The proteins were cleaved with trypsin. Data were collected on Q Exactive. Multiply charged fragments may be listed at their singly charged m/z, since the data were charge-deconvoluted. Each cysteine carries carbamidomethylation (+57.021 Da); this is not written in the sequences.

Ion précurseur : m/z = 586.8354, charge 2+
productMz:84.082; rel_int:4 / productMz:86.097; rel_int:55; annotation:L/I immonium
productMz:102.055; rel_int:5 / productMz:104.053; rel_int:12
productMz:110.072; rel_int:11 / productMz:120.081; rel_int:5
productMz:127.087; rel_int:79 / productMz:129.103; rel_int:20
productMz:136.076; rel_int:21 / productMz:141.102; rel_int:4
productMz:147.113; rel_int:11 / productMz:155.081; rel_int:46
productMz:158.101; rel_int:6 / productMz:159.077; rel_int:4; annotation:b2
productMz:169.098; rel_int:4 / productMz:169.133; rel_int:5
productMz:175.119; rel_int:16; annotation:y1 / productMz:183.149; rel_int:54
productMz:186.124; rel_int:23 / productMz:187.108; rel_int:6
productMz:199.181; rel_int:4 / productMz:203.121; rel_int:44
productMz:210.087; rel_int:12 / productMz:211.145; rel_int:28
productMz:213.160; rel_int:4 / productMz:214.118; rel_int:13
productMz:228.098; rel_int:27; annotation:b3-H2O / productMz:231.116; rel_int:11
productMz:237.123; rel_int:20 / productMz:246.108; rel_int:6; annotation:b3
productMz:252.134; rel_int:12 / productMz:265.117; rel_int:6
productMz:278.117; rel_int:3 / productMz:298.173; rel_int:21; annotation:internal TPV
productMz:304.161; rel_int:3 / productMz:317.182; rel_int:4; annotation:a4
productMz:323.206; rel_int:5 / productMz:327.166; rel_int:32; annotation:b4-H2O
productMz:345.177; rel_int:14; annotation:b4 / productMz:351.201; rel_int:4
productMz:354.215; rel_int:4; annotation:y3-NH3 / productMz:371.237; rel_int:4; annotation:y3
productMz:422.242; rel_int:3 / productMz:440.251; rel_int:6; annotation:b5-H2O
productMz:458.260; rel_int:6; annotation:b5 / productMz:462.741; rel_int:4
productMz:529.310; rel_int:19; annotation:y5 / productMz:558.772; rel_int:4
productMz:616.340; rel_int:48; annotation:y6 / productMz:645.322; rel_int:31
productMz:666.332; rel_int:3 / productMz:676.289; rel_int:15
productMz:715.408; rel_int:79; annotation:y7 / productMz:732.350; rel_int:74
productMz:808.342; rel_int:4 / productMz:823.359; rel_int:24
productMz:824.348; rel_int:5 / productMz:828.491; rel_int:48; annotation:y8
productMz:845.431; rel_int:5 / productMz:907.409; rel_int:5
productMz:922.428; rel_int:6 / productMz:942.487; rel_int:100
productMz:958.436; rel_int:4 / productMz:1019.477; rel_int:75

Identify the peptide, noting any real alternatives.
{"ASSVIVSGTPVR": "99%"}

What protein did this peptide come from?
Fumarylacetoacetase (NEMVEDRAFT_v1g241460, A7RY01), residues 163 to 174.

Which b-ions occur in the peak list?
b2, b3, b4 and b5.

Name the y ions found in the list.
y1, y3, y5, y6, y7 and y8.